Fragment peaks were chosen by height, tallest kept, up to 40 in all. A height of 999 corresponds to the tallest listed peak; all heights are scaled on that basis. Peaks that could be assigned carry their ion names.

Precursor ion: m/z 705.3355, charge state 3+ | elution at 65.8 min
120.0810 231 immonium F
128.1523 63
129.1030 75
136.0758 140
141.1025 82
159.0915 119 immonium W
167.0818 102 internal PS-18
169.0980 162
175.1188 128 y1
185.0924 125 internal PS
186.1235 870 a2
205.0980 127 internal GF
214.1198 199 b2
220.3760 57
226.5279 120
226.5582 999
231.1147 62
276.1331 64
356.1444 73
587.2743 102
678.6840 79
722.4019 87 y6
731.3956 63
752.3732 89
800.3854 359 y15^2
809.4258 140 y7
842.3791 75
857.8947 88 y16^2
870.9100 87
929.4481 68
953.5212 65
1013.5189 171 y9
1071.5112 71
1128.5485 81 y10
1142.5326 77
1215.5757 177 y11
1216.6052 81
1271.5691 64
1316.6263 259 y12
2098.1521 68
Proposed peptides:
1) NVWDPSVTSDGFSGFSQKR | 99%
Theoretical neutral mass: 2112.9865 Da
Explained intensity: 53%
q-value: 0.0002
Neutral mass: 2112.985 Da

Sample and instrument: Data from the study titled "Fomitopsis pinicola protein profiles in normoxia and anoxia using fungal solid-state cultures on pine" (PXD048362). This sample is of Fomitopsis pinicola origin. Peptides were produced with trypsin as the protease. Instrument used: Orbitrap Exploris 480.